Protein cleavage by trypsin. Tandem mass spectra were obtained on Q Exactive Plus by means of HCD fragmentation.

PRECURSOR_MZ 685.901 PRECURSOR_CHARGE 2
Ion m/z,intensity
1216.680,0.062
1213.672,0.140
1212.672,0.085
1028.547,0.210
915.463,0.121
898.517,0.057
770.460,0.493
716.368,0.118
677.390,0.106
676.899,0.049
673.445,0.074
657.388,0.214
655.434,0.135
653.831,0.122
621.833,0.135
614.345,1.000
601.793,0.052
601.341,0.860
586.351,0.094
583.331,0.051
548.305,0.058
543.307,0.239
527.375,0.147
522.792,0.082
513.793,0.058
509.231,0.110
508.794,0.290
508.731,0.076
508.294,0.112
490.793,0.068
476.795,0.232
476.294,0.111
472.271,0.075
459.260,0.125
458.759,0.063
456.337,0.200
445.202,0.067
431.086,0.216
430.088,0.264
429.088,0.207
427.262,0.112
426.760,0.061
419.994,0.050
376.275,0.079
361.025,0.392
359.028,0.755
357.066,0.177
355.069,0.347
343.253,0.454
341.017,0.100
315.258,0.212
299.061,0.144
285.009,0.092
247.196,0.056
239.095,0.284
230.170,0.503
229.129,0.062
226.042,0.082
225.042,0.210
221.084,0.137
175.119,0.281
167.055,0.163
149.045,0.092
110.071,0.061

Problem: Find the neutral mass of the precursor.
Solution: With 1.00728 as the proton mass, (m/z − 1.00728) × 2 = 1369.787 Da.

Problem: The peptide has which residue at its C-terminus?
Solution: Arginine, symbol R.

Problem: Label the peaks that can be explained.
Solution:
601.341 y5
230.170 whole tag
770.460 b5
343.253 b1
175.119 y1
315.258 a1
1028.547 y9
456.337 b2
527.375 b3
655.434 b4
915.463 y8
716.368 y6
677.390 prec-NH3^2+
229.129 y2-NH3
898.517 b6
676.899 prec-H2O^2+

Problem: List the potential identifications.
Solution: [TMT6plex]-IIAQN[Deamidated]QQVAR
Assignment confidence: 0.99

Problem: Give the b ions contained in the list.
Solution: b1, b2, b3, b4, b5 and b6.

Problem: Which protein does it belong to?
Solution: D-glycero-beta-D-manno-heptose-7-phosphate kinase (rfaE1, A0ABX6NK64), residues 119 to 128.

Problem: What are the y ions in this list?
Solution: y1, y5, y6, y8 and y9.

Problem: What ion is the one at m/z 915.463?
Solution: That's y8 at m/z 915.463, in other words the last 8 residues (AQNQQVAR), charge 1+.